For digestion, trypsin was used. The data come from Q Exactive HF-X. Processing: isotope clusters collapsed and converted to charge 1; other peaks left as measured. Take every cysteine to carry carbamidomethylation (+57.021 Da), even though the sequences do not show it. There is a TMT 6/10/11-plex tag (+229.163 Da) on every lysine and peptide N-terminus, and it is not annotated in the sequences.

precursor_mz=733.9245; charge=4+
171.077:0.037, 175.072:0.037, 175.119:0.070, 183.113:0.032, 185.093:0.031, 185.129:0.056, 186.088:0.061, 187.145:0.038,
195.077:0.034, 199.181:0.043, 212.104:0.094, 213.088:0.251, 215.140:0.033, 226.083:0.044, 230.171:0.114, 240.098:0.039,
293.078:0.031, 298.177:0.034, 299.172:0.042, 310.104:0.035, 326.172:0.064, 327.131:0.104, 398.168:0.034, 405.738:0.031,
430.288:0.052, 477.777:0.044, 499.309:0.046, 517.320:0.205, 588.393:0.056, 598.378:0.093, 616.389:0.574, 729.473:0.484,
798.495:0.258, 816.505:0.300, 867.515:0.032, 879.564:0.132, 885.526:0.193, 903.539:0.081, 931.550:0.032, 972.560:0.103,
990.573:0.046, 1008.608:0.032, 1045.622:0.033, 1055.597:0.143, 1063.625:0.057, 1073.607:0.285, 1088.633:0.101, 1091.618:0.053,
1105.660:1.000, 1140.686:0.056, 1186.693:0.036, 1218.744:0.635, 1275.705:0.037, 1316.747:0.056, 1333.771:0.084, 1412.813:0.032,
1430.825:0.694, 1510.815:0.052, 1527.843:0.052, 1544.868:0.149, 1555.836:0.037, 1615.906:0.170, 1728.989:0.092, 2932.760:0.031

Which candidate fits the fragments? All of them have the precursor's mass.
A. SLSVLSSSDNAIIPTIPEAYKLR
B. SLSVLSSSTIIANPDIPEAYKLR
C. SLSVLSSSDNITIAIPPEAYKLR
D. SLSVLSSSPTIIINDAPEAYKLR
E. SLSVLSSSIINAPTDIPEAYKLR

It is B, SLSVLSSSTIIANPDIPEAYKLR.

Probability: 99%
Matched peaks: 1105.66 y7, 1430.83 y10, 1218.74 y8, 616.39 b4, 729.47 b5, 816.51 b6, 1073.61 b9-H2O, 798.50 b6-H2O, 213.09 int(PD), 517.32 b3, 885.53 b7-H2O, 1615.91 y12, 1544.87 y11, 879.56 y5, 230.17 whole tag, 327.13 int(NPD), 972.56 b8-H2O, 1088.63 y7-NH3, 212.10 int(NP), 598.38 b4-H2O, 1728.99 y13, 1333.77 y9, 903.54 b7, 175.12 y1, 326.17 int(PDI), 186.09 int(AN), 1063.63 a9, 588.39 a4, 185.13 int(IA), 1316.75 y9-NH3, 1091.62 b9, 430.29 b2, 1527.84 y11-NH3, 499.31 b3-H2O, 990.57 b8, 299.17 int(IAN), 187.15 int(TI-CO), 175.07 int(SS), 1186.69 b10-H2O, 398.17 int(ANPD), 215.14 int(TI), 931.55 int(PEAYKL), 1008.61 y6, 1412.81 y10-H2O, 185.09 int(PD-CO)